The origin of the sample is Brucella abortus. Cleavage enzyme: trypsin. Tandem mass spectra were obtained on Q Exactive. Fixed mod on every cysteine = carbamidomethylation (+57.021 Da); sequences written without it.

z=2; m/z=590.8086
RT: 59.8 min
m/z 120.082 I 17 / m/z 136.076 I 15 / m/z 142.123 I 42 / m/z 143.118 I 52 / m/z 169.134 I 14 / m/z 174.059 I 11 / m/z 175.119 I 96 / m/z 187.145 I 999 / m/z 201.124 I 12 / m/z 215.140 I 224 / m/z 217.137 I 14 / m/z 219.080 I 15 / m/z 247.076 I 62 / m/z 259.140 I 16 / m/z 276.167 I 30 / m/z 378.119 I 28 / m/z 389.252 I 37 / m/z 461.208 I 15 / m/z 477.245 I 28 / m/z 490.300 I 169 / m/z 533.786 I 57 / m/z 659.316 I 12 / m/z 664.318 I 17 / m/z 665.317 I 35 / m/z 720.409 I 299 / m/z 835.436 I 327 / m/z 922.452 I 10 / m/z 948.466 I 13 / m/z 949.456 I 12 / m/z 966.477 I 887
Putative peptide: TIMDMVTLTR (secure, 99%)
Modified residues: none; Monoisotopic mass: 1179.5992 Da; Backbone bonds with an ion: 7 of 9; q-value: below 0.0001; Neutral mass: 1179.603 Da; Stretches of unproven order: T1-I2, M5-V6
Assignments: y1 175.119, a2 187.145, VT internal 201.124, b2 215.140, MD-CO internal 219.080, MD internal 247.076, y2-NH3 259.140, y2 276.167, MDM internal 378.119, y3 389.252, b4 461.208, y4 490.300, y6 720.409, y7 835.436, y8-H2O 948.466, y8-NH3 949.456, y8 966.477